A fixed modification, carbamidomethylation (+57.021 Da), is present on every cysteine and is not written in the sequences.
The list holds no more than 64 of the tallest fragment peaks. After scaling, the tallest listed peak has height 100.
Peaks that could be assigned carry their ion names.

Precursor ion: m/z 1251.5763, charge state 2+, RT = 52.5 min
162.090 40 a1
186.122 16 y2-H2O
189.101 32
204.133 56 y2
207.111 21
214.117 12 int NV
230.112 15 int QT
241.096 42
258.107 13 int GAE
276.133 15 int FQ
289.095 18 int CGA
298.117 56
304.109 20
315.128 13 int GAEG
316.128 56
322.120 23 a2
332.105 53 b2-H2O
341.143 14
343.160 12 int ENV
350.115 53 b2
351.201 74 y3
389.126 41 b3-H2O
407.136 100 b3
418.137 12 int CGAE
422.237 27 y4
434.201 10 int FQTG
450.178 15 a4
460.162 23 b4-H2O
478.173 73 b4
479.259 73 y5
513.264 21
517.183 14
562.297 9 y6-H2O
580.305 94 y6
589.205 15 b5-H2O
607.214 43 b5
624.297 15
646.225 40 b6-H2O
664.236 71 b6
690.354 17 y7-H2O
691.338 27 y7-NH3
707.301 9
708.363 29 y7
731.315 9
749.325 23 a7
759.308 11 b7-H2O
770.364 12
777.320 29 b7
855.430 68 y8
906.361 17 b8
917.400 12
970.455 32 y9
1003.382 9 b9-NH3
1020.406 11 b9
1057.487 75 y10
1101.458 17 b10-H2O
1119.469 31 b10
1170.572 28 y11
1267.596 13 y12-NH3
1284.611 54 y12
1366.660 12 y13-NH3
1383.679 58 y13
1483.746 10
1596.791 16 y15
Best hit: [+42.0106]-FCGAEGLENVVNLSDFQTGAFGK
Confidence: fairly confident
Modified residues: acetylation on the N-terminus | Molecular formula: C110H164N28O37S | Monoisotopic mass: 2501.1533 Da | Precursor error: -6.1 ppm | Intensity explained: 83% | Species: Flavobacterium johnsoniae | Measured neutral mass: 2501.138 Da

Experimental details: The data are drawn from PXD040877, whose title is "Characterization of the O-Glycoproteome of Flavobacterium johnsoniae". Biological source: Flavobacterium johnsoniae UW101. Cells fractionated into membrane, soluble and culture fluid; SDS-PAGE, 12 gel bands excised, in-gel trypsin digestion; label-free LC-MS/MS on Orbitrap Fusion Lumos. Conditions of this sample: strain: UW101; material: soluble fraction; extract: SDS-PAGE gel bands, trypsin digest. The proteins had been digested by trypsin. The mass spectrometer was Orbitrap Fusion Lumos.